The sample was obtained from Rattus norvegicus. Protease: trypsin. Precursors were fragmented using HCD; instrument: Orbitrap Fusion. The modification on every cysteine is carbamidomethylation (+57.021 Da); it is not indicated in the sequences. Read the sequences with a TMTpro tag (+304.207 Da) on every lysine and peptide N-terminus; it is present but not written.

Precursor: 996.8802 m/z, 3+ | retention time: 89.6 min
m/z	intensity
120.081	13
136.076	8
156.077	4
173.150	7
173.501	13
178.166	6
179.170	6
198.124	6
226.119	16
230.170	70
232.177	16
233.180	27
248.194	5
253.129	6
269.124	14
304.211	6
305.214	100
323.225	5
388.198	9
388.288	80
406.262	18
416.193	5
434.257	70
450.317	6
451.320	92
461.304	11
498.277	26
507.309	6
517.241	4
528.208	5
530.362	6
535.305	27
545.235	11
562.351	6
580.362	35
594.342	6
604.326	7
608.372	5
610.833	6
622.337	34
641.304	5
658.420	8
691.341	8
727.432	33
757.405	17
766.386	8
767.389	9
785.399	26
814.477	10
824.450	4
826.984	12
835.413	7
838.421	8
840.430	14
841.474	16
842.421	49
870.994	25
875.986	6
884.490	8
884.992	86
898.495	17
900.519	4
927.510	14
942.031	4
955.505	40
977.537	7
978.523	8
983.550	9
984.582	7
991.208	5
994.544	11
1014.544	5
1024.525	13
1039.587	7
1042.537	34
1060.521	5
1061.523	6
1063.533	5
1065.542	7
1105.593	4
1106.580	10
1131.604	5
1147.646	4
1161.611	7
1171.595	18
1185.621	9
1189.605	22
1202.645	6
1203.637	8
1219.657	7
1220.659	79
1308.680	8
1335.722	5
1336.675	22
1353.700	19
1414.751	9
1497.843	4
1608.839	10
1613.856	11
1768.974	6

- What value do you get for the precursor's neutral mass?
  2987.619 Da, calculated as (m/z − 1.00728) × 3.

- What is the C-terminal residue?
  Lysine, written K.

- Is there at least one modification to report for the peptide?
  No, none to report.

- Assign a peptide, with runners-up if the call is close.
  ETSYGLSFFKPQPGNFEK (99%)

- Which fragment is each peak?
  120.081 = imm F, 136.076 = imm Y, 198.124 = int(PQ-28), 226.119 = int(PQ), 269.124 = int(PGN), 305.214 = intact tag, 406.262 = a_1, 416.193 = int(PGNF), 434.257 = b_1, 451.320 = y_1, 498.277 = y_6^2, 507.309 = a_2, 530.362 = int(KP), 535.305 = b_2, 545.235 = int(PGNFE), 562.351 = y_2-18, 580.362 = y_2, 594.342 = a_3, 604.326 = b_3-18, 610.833 = y_8^2, 622.337 = b_3, 641.304 = int(PQPGNF), 658.420 = int(KPQ), 727.432 = y_3, 757.405 = a_4, 767.389 = b_4-18, 785.399 = b_4, 814.477 = int(SFFK), 824.450 = y_4-17, 826.984 = y_9^2, 841.474 = y_4, 842.421 = b_5, 875.986 = b_10-18^2, 884.992 = b_10^2, 898.495 = y_5, 900.519 = y_10^2, 927.510 = a_6, 955.505 = b_6, 977.537 = y_6-18, 978.523 = y_6-17, 991.208 = p-17^3, 1014.544 = a_7, 1024.525 = b_7-18, 1042.537 = b_7, 1105.593 = y_7-18, 1106.580 = y_7-17, 1131.604 = b_15^2, 1161.611 = a_8, 1171.595 = b_8-18, 1189.605 = b_8, 1202.645 = y_8-18, 1203.637 = y_8-17, 1220.659 = y_8, 1308.680 = a_9, 1336.675 = b_9, 1768.974 = b_10

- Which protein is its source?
  Sorting and assembly machinery component 50 homolog (Samm50, Q6AXV4), residues 169 to 186.

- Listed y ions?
  y1, y2, y3, y4, y5, y6, y8, y9 and y10.

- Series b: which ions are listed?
  b1, b2, b3, b4, b5, b6, b7, b8, b9, b10 and b15.